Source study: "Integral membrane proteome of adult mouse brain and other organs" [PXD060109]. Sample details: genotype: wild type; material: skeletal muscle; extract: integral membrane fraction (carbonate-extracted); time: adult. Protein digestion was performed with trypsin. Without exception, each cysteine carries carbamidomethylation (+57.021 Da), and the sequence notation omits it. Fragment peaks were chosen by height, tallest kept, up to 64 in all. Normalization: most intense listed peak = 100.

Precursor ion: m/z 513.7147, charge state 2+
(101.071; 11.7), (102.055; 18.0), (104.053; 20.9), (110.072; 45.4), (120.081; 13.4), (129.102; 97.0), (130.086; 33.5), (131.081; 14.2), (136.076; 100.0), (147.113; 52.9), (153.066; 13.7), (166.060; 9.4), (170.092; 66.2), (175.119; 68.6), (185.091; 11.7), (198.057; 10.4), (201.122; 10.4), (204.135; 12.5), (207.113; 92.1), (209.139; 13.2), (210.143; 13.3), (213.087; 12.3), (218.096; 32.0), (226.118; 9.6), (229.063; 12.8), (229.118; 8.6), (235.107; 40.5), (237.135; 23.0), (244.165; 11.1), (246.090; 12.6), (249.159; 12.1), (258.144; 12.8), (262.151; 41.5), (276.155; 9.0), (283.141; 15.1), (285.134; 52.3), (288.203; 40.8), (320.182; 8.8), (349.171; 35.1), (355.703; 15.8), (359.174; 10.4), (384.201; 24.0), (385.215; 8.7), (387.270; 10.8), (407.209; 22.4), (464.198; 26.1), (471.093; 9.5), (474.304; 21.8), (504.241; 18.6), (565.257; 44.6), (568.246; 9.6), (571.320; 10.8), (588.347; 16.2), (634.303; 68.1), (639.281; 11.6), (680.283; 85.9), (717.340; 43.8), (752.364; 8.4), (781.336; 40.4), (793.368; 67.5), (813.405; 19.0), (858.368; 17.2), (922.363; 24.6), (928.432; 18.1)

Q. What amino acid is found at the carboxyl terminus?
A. Lysine [K].

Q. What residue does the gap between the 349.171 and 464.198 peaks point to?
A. The distance between the peaks is 115.027, which fits the residue mass of aspartate (D), 115.027.

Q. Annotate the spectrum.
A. 147.113: y1+ +K, 349.171: y3+ +SD, 464.198: y4+ +D, 634.303: y6+ +GL, 781.336: y7+ +M(+15.99), 246.090: b2+ +NM, 129.102: y1-H2O+, 130.086: y1-NH3+, 717.340: y7-CH4SO+, 229.063: b2-NH3+, 218.096: a2+, 104.053: imm. M

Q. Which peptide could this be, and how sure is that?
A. NMM(+15.99)GLDSDK
Certainty: high
Other contenders: nothing close